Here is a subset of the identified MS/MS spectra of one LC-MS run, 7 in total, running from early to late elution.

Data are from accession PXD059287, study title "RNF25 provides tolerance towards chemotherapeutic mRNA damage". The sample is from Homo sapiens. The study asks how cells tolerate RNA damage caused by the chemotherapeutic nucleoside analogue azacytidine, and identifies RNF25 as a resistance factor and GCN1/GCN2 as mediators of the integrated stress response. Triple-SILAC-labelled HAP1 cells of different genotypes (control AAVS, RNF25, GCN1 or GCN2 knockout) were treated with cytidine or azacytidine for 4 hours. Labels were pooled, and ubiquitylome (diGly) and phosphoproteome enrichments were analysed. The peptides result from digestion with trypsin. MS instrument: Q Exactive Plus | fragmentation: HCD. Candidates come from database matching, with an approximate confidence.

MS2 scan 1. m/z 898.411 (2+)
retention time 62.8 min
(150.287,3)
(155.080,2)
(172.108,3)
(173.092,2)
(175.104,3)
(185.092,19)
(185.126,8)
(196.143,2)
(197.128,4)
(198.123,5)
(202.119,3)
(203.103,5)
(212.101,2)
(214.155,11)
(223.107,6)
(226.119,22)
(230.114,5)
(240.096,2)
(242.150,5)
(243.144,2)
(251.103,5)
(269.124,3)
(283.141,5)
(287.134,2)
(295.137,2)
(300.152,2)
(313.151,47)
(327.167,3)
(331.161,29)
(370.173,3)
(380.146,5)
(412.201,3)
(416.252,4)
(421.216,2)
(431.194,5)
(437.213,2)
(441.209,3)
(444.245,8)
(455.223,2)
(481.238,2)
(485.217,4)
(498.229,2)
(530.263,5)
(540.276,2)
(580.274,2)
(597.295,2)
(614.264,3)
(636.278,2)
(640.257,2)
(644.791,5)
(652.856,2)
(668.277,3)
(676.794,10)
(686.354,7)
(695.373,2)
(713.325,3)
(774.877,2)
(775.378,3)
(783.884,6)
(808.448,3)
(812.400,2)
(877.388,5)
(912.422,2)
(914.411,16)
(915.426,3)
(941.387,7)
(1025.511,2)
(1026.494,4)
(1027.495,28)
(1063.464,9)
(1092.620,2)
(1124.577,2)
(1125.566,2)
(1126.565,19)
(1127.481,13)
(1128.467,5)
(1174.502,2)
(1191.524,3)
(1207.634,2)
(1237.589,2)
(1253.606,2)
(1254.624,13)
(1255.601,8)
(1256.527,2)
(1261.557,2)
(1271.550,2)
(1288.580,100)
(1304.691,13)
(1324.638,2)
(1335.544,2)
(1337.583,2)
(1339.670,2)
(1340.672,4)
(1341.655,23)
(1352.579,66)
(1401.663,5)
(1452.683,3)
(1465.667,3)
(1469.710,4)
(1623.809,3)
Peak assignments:
485.22	y3 +YM[+15.9949]R
614.26	y4 +E
713.33	y5 +V
941.39	y6 +C[+125.0477]
1352.58	y9 +PQW
676.79	y9^2
1465.67	y10 +I
203.10	b2 +TT
331.16	b3 +Q
444.25	b4 +I
421.22	y3-CH4SO
877.39	y6-CH4SO
1063.46	y7-CH4SO
1191.52	y8-CH4SO
1288.58	y9-CH4SO
1335.54	y9-NH3
644.79	y9-CH4SO^2
668.28	y9-NH3^2
1401.66	y10-CH4SO
185.09	b2-H2O
313.15	b3-H2O
416.25	a4
412.20	internal PQW
640.26	internal PQWC[+125.0477]
Plausible peptides: {"TTQIPQWC[+125.0477]VEYM[+15.9949]R": "probable"}
Protein match: ATP-dependent RNA helicase DHX15 (DHX15, O43143); Residues: 167-179; Organism: Homo sapiens; Precursor neutral mass: 1794.807 Da

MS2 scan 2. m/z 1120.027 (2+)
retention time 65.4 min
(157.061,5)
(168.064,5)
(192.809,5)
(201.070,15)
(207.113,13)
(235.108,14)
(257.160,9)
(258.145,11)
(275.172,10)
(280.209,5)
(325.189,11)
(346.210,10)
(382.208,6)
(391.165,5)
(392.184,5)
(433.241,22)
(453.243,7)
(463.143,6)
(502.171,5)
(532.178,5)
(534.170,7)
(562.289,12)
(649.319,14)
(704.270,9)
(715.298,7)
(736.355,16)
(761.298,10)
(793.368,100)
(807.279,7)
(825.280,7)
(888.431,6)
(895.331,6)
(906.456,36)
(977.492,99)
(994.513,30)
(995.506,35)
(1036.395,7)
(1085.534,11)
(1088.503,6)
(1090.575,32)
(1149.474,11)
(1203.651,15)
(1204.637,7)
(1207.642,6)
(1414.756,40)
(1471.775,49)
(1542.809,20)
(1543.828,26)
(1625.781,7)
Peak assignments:
275.17	y2 +QK
346.21	y3 +A
433.24	y4 +S
562.29	y5 +E
649.32	y6 +S
736.36	y7 +S
793.37	y8 +G
906.46	y9 +I
977.49	y10 +A
1090.58	y11 +I
1203.65	y12 +L
1414.76	y14 +PN
1471.78	y15 +G
1542.81	y16 +A
235.11	b2 +SF
1036.40	b9
1149.47	b10 +L
257.16	y2-H2O
258.15	y2-NH3
704.27	b6-CH4SO
761.30	b7-CH4SO
807.28	b7-H2O
207.11	a2
325.19	internal PNL
382.21	internal GPNL
534.17	internal C[+125.0477]SM[+15.9949]A
Plausible peptides: {"SFC[+125.0477]SM[+15.9949]AGPNLIAIGSSESAQK": "probable"}
Protein match: N(G),N(G)-dimethylarginine dimethylaminohydrolase 1 (DDAH1, O94760); Residues: 176-196; Organism: Homo sapiens; Precursor neutral mass: 2238.039 Da

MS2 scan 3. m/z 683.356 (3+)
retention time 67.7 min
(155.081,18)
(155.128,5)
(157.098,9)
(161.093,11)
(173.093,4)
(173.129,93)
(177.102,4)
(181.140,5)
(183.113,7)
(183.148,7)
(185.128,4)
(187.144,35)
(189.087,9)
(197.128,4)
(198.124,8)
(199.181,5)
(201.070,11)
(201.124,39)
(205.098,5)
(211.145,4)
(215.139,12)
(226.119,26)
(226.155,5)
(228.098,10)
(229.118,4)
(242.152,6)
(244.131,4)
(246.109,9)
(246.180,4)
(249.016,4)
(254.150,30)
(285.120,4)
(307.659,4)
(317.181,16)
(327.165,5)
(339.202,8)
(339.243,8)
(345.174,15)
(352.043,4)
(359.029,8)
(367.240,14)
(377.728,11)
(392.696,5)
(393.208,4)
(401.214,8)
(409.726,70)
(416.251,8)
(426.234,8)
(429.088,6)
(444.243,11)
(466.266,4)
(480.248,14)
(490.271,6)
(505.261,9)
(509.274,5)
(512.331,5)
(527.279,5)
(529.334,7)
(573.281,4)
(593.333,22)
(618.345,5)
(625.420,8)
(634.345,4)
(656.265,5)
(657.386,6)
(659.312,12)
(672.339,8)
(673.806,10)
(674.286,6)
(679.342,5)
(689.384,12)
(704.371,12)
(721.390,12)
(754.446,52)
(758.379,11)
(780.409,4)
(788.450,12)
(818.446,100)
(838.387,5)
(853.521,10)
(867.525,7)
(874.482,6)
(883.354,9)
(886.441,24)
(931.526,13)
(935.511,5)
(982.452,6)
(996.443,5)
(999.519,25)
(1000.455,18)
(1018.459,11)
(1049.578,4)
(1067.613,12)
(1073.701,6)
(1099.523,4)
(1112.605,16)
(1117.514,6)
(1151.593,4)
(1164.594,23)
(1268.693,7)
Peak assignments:
246.18	y2 +VK
480.25	y4 +SM[+15.9949]
593.33	y5 +L
721.39	y6 +Q
818.45	y7 +P
409.73	y7^2
931.53	y8 +L
466.27	y8^2
189.09	b2 +TS
246.11	b3 +G
345.17	b4 +V
444.24	b5 +V
1018.46	b10
1117.51	b11 +V
529.33	y5-CH4SO
704.37	y6-NH3
754.45	y7-CH4SO
377.73	y7-CH4SO^2
401.21	y7-NH3^2
867.53	y8-CH4SO
228.10	b3-H2O
327.17	b4-H2O
426.23	b5-H2O
527.28	b6-H2O
1000.46	b10-H2O
1099.52	b11-H2O
161.09	a2
317.18	a4
416.25	a5
226.12	internal SGV-H2O
244.13	internal SGV
339.20	internal LPQ
672.34	internal PQLSM[+15.9949]V
Plausible peptides: {"TSGVVTSC[+125.0477]TGVLPQLSM[+15.9949]VK": "probable"}
Protein match: DNA replication licensing factor MCM2 (MCM2, P49736); Residues: 308-326; Organism: Homo sapiens; Precursor neutral mass: 2047.046 Da

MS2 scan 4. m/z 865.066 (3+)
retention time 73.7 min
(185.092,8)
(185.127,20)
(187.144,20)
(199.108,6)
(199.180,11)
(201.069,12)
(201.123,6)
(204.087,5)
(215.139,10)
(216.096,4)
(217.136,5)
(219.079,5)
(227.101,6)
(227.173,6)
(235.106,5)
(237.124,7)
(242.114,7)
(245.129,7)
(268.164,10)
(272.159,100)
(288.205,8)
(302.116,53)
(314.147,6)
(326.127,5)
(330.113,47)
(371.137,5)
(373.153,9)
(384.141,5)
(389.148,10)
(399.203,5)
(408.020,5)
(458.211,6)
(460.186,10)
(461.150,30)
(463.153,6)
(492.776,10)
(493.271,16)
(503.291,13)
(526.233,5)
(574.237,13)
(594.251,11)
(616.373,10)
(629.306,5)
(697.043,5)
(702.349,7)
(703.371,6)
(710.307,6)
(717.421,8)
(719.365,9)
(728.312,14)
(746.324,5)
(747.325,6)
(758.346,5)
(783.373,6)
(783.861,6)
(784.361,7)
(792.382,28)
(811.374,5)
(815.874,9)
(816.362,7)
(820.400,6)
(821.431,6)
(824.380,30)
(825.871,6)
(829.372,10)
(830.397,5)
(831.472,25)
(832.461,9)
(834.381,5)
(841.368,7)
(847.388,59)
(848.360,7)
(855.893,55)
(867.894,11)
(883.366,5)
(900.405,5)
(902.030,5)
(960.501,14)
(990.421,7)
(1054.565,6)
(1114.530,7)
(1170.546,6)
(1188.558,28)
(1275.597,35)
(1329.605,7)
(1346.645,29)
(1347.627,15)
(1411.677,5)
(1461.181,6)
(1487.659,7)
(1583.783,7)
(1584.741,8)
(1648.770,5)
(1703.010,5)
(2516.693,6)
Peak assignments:
288.21	y2 +LR
503.29	y4 +NT
616.37	y5 +L
717.42	y6 +T
831.47	y7 +N
960.50	y8 +E
1188.56	y9 +C[+125.0477]
1275.60	y10 +S
1346.65	y11 +A
747.33	y12^2 +M[+15.9949]
824.38	y14^2 +PG
867.89	y15^2 +S
330.11	b2 +TC[+125.0477]
461.15	b3 +M
574.24	b4 +I
746.32	b6 +AT
1170.55	y9-H2O
629.31	y10-H2O^2
1329.61	y11-NH3
792.38	y14-CH4SO^2
815.87	y14-NH3^2
728.31	b6-H2O
302.12	a2
242.11	internal SPG
373.15	internal PGM[+15.9949]A
389.15	internal SPGM[+15.9949]
460.19	internal PGM[+15.9949]AS
Plausible peptides: {"TC[+125.0477]MIATISPGM[+15.9949]ASC[+125.0477]ENTLNTLR": "probable"}
Protein match: Kinesin-like protein KIF2A (KIF2A, O00139); Residues: 524-545; Organism: Homo sapiens; Precursor neutral mass: 2592.176 Da

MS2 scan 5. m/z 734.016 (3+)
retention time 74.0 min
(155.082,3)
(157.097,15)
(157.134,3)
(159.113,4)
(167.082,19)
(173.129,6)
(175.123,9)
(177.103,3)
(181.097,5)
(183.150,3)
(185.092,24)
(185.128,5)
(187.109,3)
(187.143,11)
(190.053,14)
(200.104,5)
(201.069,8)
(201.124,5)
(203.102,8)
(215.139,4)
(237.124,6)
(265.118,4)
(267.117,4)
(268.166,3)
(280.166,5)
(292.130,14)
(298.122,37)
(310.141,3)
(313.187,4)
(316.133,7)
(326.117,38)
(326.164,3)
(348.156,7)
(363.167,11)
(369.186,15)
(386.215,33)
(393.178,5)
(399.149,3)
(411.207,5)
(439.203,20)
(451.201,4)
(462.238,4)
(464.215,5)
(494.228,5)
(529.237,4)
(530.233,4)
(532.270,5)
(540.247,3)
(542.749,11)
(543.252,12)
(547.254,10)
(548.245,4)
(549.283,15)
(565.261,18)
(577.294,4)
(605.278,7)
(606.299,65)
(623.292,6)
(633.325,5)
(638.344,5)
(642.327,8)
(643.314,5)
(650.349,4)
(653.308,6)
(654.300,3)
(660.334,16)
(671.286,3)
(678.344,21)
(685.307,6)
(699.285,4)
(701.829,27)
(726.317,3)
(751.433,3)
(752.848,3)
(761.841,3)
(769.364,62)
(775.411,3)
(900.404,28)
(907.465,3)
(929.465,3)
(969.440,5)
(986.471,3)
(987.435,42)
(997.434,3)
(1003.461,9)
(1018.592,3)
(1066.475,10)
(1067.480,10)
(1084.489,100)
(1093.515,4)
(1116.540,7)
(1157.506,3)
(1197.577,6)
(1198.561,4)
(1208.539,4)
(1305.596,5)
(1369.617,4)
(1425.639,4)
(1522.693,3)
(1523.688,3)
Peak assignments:
386.22	y3 +PNR
549.28	y4 +Y
606.30	y5 +G
769.36	y6 +Y
900.40	y7 +M
987.44	y8 +S
1084.49	y9 +P
542.75	y9^2
1197.58	y10 +L
1425.64	y11 +C[+125.0477]
1522.69	y12 +P
761.84	y12^2
203.10	b2 +TT
494.23	b4 +YQ
565.26	b5 +A
678.34	b6 +L
775.41	b7 +P
1003.46	b8 +C[+125.0477]
1116.54	b9 +L
369.19	y3-NH3
969.44	y8-H2O
1066.48	y9-H2O
1067.48	y9-NH3
752.85	y12-H2O^2
185.09	b2-H2O
348.16	b3-H2O
547.25	b5-H2O
548.25	b5-NH3
660.33	b6-H2O
650.35	a6
157.13	internal AL-CO
185.13	internal AL
200.10	internal QA
237.12	internal TY-CO
265.12	internal TY
292.13	internal YQ
298.12	internal PC[+125.0477]-CO
313.19	internal QAL
316.13	internal PSM
326.12	internal PC[+125.0477]
363.17	internal YQA
393.18	internal TYQ
439.20	internal LPC[+125.0477]
464.22	internal TYQA
699.29	internal PSMYGY
543.25	y9^2 13C
1523.69	y12 13C
Plausible peptides: {"TTYQALPC[+125.0477]LPSMYGYPNR": "probable"}
Protein match: Coatomer subunit alpha (COPA, P53621); Residues: 968-985; Organism: Homo sapiens; Precursor neutral mass: 2199.026 Da

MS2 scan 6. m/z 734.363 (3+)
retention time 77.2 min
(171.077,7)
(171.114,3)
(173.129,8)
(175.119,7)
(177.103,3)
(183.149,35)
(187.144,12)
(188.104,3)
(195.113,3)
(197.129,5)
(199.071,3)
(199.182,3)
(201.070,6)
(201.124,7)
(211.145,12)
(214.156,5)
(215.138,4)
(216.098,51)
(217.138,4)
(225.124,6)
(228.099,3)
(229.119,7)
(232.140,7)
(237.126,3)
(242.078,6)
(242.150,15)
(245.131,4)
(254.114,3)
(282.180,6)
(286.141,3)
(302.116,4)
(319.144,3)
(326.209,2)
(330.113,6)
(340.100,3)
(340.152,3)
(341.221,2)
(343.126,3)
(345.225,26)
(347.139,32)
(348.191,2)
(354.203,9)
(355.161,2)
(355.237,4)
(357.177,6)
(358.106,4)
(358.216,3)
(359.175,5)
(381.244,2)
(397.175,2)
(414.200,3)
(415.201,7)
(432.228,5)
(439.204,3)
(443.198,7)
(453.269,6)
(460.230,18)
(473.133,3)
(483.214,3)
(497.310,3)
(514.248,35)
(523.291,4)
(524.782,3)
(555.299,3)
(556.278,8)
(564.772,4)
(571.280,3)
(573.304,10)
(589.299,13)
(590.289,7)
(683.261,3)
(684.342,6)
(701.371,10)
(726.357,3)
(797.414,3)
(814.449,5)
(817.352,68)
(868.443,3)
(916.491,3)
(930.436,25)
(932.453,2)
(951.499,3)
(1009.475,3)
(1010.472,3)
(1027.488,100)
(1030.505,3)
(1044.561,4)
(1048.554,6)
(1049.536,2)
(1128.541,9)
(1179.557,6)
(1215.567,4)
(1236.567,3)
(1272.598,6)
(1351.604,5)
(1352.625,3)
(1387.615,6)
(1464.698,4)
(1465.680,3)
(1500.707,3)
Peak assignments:
175.12	y1 +R
232.14	y2 +G
345.23	y3 +I
589.30	y5 +ED
817.35	y6 +C[+125.0477]
930.44	y7 +I
1027.49	y8 +P
514.25	y8^2
1128.54	y9 +T
564.77	y9^2
1215.57	y10 +S
1272.60	y11 +G
1387.62	y12 +D
1500.71	y13 +L
216.10	b2 +TN
347.14	b3 +M
573.30	b5 +LL
701.37	b6 +Q
814.45	b7 +L
571.28	y5-H2O
1009.48	y8-H2O
199.07	b2-NH3
330.11	b3-NH3
443.20	b4-NH3
555.30	b5-H2O
556.28	b5-NH3
684.34	b6-NH3
188.10	a2
319.14	a3
171.11	internal IG
183.15	internal PI-CO
201.12	internal LD-CO
211.15	internal PI
214.16	internal LQ-CO
217.14	internal ML-CO
229.12	internal LD
242.15	internal LQ
245.13	internal ML
286.14	internal LDG
340.10	internal C[+125.0477]E-H2O
355.24	internal LLQ
357.18	internal QLD
358.11	internal C[+125.0477]E
358.22	internal MLL
359.18	internal NML
414.20	internal QLDG
439.20	internal PIC[+125.0477]
473.13	internal C[+125.0477]ED
1010.47	y8-H2O 13C
Plausible peptides: {"TNMLLQLDGSTPIC[+125.0477]EDIGR": "probable"}
Protein match: Mitochondrial-processing peptidase subunit beta (PMPCB, O75439); Residues: 406-424; Organism: Homo sapiens; Precursor neutral mass: 2200.067 Da

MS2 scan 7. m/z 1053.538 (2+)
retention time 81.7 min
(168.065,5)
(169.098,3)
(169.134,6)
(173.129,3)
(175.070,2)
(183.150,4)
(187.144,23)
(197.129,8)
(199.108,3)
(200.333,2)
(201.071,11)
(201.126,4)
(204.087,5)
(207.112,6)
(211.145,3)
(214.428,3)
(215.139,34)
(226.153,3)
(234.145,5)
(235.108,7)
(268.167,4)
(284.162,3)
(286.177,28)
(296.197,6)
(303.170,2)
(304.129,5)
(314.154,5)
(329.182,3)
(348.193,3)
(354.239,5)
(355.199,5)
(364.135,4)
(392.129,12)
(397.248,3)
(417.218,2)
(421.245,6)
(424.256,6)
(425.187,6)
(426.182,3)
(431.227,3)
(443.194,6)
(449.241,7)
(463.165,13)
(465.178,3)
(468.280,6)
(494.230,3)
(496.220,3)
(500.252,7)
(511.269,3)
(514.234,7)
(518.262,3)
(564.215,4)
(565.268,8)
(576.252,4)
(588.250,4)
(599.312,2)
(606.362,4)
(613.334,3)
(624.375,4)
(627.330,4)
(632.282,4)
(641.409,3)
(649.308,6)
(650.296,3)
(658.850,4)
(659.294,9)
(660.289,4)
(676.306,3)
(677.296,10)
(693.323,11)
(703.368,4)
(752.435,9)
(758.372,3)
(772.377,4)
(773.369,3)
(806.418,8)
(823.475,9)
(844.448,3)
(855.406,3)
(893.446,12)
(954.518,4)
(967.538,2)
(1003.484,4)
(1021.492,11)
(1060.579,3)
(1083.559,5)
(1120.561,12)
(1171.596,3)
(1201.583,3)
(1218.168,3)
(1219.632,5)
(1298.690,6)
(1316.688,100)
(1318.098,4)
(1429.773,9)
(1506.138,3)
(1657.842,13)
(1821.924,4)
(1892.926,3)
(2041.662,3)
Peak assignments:
234.15	y2 +SK
494.23	y4 +ME
565.27	y5 +A
693.32	y6 +Q
806.42	y7 +L
893.45	y8 +S
1021.49	y9 +Q
1120.56	y10 +V
1219.63	y11 +V
1316.69	y12 +P
658.85	y12^2
1429.77	y13 +I
1657.84	y14 +C[+125.0477]
215.14	b2 +TL
286.18	b3 +A
449.24	b4 +Y
677.30	b5 +C[+125.0477]
676.31	y6-NH3
1003.48	y9-H2O
1298.69	y12-H2O
197.13	b2-H2O
268.17	b3-H2O
431.23	b4-H2O
659.29	b5-H2O
772.38	b6-H2O
187.14	a2
421.25	a4
183.15	internal IP-CO
207.11	internal AY-CO
211.15	internal IP
235.11	internal AY
296.20	internal PVV
329.18	internal QSL
348.19	internal LAY
364.14	internal YC[+125.0477]-CO
392.13	internal YC[+125.0477]
424.26	internal PVVQ
463.17	internal AYC[+125.0477]
576.25	internal LAYC[+125.0477]
624.38	internal PVVQSL
Plausible peptides: {"TLAYC[+125.0477]IPVVQSLQAMESK": "probable"}
Protein match: ATP-dependent DNA helicase DDX31 (DDX31, Q9H8H2); Residues: 282-299; Organism: Homo sapiens; Precursor neutral mass: 2105.061 Da